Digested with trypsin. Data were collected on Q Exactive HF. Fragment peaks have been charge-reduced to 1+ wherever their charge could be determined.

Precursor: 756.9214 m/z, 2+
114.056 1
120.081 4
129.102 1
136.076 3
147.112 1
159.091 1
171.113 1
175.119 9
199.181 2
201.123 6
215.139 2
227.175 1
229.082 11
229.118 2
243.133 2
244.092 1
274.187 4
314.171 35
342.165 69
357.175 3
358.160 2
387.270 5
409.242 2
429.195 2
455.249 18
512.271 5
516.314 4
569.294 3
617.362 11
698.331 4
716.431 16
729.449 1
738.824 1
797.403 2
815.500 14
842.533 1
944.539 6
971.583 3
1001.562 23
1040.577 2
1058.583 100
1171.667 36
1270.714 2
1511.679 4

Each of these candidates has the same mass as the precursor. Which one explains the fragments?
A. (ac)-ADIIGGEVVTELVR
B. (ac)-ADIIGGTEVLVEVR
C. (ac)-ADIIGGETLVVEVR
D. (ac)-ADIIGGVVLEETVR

A

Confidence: highly likely
Identified fragments: 114.056 = b1 | 171.113 = int. IG | 175.119 = y1 | 199.181 = int. II-CO | 201.123 = int. VT | 215.139 = int. EL-CO | 227.175 = int. II | 229.082 = b2 | 229.118 = int. DI | 243.133 = int. EL | 244.092 = int. GGE | 274.187 = y2 | 314.171 = a3 | 342.165 = b3 | 357.175 = int. IGGE | 387.270 = y3 | 455.249 = b4 | 512.271 = b5 | 516.314 = y4 | 569.294 = b6 | 617.362 = y5 | 698.331 = b7 | 716.431 = y6 | 797.403 = b8 | 815.500 = y7 | 944.539 = y8 | 1001.562 = y9 | 1040.577 = y10-H2O | 1058.583 = y10 | 1171.667 = y11